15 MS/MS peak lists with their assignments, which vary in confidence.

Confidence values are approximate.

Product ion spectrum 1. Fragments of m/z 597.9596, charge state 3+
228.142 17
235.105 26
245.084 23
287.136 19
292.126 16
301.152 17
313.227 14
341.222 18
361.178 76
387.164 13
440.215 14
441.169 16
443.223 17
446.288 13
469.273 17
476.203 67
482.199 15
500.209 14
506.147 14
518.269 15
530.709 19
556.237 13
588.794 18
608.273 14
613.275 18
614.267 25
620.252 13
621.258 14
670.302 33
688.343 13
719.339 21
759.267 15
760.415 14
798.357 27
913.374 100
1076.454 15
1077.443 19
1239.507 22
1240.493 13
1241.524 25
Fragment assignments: [(313.227, "a4"), (341.222, "b4"), (361.178, "y3"), (476.203, "y4"), (613.275, "y5"), (620.252, "y10²⁺"), (798.357, "y7"), (913.374, "y8"), (1076.454, "y9"), (1239.507, "y10")]
Likeliest peptide: LVGAIVYYDGQHN(deam)DAR
Confidence: highly likely, 95%
Competing matches: nothing close
Elemental formula: C79H118N22O26

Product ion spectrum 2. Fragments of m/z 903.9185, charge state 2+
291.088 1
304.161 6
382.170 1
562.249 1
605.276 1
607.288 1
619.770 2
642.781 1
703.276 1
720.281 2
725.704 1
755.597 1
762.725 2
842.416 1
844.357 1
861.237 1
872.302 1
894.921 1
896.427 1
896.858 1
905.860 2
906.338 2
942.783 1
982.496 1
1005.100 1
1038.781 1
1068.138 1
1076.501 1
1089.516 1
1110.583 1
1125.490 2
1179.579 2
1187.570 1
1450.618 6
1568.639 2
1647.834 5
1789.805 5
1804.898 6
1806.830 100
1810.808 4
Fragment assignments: [(304.161, "y2"), (605.276, "y4"), (619.770, "y10²⁺"), (703.276, "y5-NH3"), (720.281, "y5"), (894.921, "precursor-H2O²⁺"), (1450.618, "y12"), (1806.830, "precursor")]
Likeliest peptide: IKDPDAAKPEDWDER, carrying a sodium ion in place of a proton (+21.982 Da) at an undetermined site
Confidence: about even, 40%
Competing matches: nothing close

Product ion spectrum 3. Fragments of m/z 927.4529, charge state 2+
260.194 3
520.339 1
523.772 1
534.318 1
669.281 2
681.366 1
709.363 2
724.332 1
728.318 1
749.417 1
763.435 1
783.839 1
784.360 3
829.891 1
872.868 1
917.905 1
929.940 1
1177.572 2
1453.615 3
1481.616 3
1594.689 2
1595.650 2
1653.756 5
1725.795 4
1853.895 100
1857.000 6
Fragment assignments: [(260.194, "y2"), (520.339, "y4"), (763.435, "y6"), (1453.615, "a12"), (1481.616, "b12"), (1594.689, "b13"), (1653.756, "y13")]
Likeliest peptide: SIYGEKFEDENFILK with a sodium ion in place of a proton (+21.982 Da); the site is not settled
Confidence: about even, 40%
Competing matches: nothing close

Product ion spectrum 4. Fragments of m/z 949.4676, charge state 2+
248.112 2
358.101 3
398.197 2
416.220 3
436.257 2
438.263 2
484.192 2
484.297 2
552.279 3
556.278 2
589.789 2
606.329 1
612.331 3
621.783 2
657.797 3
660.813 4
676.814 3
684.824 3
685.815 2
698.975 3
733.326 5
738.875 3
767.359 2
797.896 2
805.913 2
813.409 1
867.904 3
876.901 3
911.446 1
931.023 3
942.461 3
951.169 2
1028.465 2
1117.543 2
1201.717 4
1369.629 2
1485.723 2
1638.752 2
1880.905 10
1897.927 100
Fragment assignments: [(398.197, "b4-H2O"), (416.220, "b4"), (612.331, "b6-H2O"), (676.814, "y12-NH3²⁺"), (1369.629, "y12"), (1638.752, "b15"), (1897.927, "precursor")]
Likeliest peptide: SSIQITGALEDQMNQLK with a sodium ion in place of a proton (+21.982 Da) (unlocalised)
Confidence: about even, 40%
Competing matches: nothing close

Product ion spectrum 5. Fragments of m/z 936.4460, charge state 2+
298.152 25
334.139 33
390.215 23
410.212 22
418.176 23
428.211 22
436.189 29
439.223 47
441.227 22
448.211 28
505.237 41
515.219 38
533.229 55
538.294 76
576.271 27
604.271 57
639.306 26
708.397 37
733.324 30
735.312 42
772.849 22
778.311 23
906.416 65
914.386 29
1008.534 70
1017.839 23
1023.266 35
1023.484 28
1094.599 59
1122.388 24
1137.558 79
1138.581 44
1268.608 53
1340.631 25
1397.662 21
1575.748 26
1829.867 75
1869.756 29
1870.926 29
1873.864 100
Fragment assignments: [(334.139, "b3"), (439.223, "y3"), (505.237, "a6"), (515.219, "b6-H2O"), (533.229, "b6"), (538.294, "y4"), (576.271, "a7"), (604.271, "b7"), (708.397, "y6"), (735.312, "b8"), (1008.534, "y8"), (1137.558, "y9"), (1268.608, "y10")]
Likeliest peptide: ADFAAGAMENWGLVTYR
Confidence: almost certain, 99%
Competing matches: nothing close
Elemental formula: C84H122N22O25S

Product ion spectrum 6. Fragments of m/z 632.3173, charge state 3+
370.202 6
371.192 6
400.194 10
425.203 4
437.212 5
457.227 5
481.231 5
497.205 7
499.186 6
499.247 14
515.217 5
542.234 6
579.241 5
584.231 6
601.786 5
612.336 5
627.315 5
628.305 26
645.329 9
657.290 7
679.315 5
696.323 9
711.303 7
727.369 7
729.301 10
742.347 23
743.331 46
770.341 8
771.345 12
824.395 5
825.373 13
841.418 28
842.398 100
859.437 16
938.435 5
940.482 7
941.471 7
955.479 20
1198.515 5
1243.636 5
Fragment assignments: [(370.202, "b3"), (371.192, "internal QEL"), (400.194, "y3-NH3"), (425.203, "internal VD(-h2o)LD"), (457.227, "internal LDDL"), (481.231, "b4-H2O"), (499.247, "b4"), (515.217, "y4-NH3"), (612.336, "b5"), (627.315, "y5-H2O"), (628.305, "y5-NH3"), (645.329, "y5"), (727.369, "b6"), (742.347, "y6"), (824.395, "b7-H2O"), (825.373, "b7-NH3"), (841.418, "y7"), (842.398, "b7"), (938.435, "b8-NH3"), (940.482, "y8"), (955.479, "b8")]
Likeliest peptide: LQQELDDLVVD(-h2o)LDNQR
Confidence: more likely than not, 75%
Competing matches: LQQELDDLVVDLD(-h2o)NQR [less likely, 15%]

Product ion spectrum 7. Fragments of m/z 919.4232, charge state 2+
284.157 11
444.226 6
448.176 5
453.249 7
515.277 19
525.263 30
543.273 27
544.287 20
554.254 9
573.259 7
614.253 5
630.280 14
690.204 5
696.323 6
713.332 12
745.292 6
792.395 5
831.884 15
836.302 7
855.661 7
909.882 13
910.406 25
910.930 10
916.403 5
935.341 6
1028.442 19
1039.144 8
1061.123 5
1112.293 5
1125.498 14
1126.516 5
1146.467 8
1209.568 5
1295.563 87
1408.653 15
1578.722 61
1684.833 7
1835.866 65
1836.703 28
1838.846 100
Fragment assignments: [(284.157, "internal P(ox)GL"), (515.277, "a6"), (525.263, "b6-H2O"), (543.273, "b6"), (554.254, "y11-H2O²⁺"), (573.259, "y5"), (630.280, "y6"), (696.323, "y14-NH3²⁺"), (792.395, "b9-H2O"), (831.884, "y17-NH3²⁺"), (910.406, "precursor-H2O²⁺"), (1028.442, "y10"), (1125.498, "y11"), (1295.563, "y13"), (1408.653, "y14"), (1578.722, "y16")]
Likeliest peptide: TGTP(ox)GLP(ox)GPP(ox)GPMGP(ox)P(ox)GDR
Confidence: less likely, 30%
Competing matches: TGTP(ox)GLP(ox)GPPGPM(ox)GP(ox)P(ox)GDR [less likely, 5%]

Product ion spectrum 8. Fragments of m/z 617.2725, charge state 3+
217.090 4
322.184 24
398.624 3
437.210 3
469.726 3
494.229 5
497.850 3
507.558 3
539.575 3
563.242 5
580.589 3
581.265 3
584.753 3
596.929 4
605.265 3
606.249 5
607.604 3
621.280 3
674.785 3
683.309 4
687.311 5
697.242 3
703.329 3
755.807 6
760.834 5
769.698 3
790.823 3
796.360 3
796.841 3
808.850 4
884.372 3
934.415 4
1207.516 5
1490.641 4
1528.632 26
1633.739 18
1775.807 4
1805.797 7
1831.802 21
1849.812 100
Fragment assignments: [(322.184, "y2"), (437.210, "y3"), (494.229, "y4"), (581.265, "y5"), (584.753, "b10²⁺"), (755.807, "b14-H2O²⁺"), (760.834, "y13²⁺"), (808.850, "y14-NH3²⁺"), (884.372, "y8"), (1528.632, "b14"), (1633.739, "y14"), (1849.812, "precursor")]
Likeliest peptide: TDLEKDIISDTSGDFR, carrying a calcium ion in place of two protons (+37.947 Da) at an undetermined site
Confidence: highly likely, 90%
Competing matches: nothing close

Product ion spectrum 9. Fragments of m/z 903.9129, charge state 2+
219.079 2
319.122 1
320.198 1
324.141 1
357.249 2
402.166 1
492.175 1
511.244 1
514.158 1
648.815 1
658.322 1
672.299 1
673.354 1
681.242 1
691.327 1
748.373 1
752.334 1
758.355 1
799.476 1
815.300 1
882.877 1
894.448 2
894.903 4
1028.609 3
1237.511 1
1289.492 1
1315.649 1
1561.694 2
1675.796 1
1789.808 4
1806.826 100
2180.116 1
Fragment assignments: [(219.079, "b2"), (492.175, "b5"), (658.322, "y12²⁺"), (894.903, "precursor-H2O²⁺"), (1315.649, "y12"), (1675.796, "y16"), (1806.826, "precursor")]
Likeliest peptide: MSASDPNSSIFLTDTAK and a sodium ion in place of a proton (+21.982 Da), position not fixed by the fragments
Confidence: about even, 40%
Competing matches: nothing close

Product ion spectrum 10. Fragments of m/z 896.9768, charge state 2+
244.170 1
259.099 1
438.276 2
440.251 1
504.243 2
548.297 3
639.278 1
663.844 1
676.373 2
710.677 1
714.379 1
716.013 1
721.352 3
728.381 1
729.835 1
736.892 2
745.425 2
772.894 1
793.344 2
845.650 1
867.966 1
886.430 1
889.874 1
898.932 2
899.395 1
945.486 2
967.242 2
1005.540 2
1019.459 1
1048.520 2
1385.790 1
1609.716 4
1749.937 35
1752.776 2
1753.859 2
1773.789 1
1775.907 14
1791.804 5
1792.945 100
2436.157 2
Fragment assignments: [(745.425, "b6"), (945.486, "b8"), (1048.520, "y9"), (1792.945, "precursor")]
Likeliest peptide: KFDQLLAEEKNISSK(carb)
Confidence: less likely, 30%
Competing matches: KFDQLLAEEK(carb)NISSK [less likely, 5%]

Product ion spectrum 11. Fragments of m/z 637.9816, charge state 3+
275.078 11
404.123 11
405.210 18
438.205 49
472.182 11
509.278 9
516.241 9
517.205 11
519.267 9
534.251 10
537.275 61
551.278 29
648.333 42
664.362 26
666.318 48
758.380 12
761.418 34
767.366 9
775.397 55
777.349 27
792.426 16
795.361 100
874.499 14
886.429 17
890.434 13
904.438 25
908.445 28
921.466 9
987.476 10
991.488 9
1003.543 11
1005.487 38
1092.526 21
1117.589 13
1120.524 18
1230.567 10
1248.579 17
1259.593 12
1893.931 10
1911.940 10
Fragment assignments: [(405.210, "y3-NH3"), (438.205, "b4"), (509.278, "a5"), (519.267, "b5-H2O"), (534.251, "y4-NH3"), (537.275, "b5"), (551.278, "y4"), (664.362, "y5"), (666.318, "b6"), (767.366, "a7"), (775.397, "y6-NH3"), (777.349, "b7-H2O"), (792.426, "y6"), (795.361, "b7"), (890.434, "b8-H2O"), (904.438, "y7-NH3"), (908.445, "b8"), (921.466, "y7"), (987.476, "y8-NH3"), (991.488, "b9"), (1092.526, "a10"), (1117.589, "y9"), (1120.524, "b10"), (1230.567, "b11-H2O"), (1248.579, "b11"), (1911.940, "precursor")]
Likeliest peptide: HTQAVEELT(-h2o)EQLEQFK
Confidence: highly likely, 90%
Competing matches: nothing close
Elemental formula: C84H130N22O29

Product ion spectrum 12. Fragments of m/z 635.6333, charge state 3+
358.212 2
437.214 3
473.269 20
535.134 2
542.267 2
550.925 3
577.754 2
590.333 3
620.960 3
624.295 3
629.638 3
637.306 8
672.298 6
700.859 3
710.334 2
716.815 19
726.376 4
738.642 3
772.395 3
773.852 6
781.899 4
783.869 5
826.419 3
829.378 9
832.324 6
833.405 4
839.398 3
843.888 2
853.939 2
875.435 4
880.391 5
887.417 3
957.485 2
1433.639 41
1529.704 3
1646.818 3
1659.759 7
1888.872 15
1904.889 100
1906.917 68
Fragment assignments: [(358.212, "y3-H2O"), (437.214, "y7²⁺"), (473.269, "y4"), (629.638, "precursor-H2O³⁺"), (716.815, "b12²⁺"), (726.376, "y6"), (829.378, "b14²⁺"), (1529.704, "b13"), (1904.889, "precursor")]
Likeliest peptide: WGTLTDC(cam)VVM(ox)RD(-h2o)PQTK
Confidence: less likely, 30%
Competing matches: nothing close

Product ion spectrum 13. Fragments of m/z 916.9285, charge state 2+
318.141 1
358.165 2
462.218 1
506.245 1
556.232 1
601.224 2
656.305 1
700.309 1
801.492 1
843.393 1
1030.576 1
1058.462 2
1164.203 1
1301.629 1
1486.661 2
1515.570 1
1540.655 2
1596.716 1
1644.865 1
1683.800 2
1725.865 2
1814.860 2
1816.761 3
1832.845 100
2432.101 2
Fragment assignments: [(601.224, "b6"), (843.393, "y16²⁺"), (1030.576, "y9"), (1832.845, "precursor")]
Likeliest peptide: M(ox)D(-h2o)LAGDSDGWVSLAELR
Confidence: less likely, 15%
Competing matches: M(ox)DLAGD(-h2o)SDGWVSLAELR [less likely, 15%]; M(ox)DLAGDSD(-h2o)GWVSLAELR [less likely, 5%]

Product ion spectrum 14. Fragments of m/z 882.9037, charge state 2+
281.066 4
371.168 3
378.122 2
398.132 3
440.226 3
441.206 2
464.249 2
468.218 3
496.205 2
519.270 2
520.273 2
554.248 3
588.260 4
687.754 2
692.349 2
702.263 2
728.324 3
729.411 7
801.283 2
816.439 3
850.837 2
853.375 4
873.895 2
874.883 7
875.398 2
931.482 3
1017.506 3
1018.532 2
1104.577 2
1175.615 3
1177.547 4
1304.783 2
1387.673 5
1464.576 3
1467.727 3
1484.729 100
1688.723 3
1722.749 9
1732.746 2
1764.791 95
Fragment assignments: [(281.066, "b2"), (378.122, "b3"), (519.270, "y4"), (588.260, "b5"), (729.411, "y6"), (816.439, "y7"), (873.895, "precursor-H2O²⁺"), (1017.506, "y9"), (1177.547, "y10"), (1387.673, "y12"), (1467.727, "y13-NH3"), (1484.729, "y13"), (1764.791, "precursor")]
Likeliest peptide: C(pyrocam)HPPLC(cam)SNSPIC(cam)IAR
Confidence: more likely than not, 75%
Competing matches: nothing close

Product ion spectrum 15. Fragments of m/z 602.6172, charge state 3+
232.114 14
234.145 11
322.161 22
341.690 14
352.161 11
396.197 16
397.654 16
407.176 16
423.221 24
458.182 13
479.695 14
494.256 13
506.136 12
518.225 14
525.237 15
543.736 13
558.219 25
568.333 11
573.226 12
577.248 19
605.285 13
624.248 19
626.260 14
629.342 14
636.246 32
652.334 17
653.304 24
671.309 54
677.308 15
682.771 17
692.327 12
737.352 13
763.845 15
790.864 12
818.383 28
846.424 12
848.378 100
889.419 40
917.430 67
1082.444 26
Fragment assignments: [(423.221, "y3"), (494.256, "y4"), (605.285, "y5-H2O"), (653.304, "b6-H2O"), (671.309, "b6"), (692.327, "b13²⁺"), (737.352, "y6"), (818.383, "b7"), (889.419, "b8"), (917.430, "y8")]
Likeliest peptide: DGHFTLFAPT(-h2o)NEAFEK
Confidence: less likely, 30%
Competing matches: DGHFTLFAPTNE(-h2o)AFEK [less likely, 5%]

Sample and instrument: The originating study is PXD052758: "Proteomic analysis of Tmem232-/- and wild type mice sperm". This sample is of Mus musculus origin. Peptides were generated by digestion with trypsin. Instrument for these spectra: timsTOF Pro. Charge deconvolution was applied to those fragments whose charge was readable.